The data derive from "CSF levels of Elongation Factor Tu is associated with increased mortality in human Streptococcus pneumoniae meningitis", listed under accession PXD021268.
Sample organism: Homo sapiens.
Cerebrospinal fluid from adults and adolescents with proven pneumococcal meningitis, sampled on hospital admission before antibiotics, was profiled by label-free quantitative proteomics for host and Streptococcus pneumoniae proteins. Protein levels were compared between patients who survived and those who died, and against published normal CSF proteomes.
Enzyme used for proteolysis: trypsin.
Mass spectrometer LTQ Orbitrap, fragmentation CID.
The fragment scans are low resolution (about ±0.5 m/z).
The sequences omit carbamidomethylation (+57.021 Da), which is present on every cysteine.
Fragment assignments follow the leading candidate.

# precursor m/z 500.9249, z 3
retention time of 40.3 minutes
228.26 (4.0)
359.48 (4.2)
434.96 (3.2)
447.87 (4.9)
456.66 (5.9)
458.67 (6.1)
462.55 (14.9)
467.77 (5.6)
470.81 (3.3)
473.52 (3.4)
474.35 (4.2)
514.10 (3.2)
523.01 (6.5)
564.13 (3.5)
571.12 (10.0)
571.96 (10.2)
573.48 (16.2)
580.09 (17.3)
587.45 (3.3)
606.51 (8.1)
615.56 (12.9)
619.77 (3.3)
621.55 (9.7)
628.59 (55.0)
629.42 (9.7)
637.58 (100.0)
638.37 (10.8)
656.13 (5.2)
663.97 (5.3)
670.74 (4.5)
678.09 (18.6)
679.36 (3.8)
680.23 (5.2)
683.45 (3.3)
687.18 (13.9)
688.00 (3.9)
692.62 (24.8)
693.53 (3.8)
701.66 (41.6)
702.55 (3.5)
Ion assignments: no ion series assigned
Suggested sequence: unassigned
Measured neutral mass: 1499.753 Da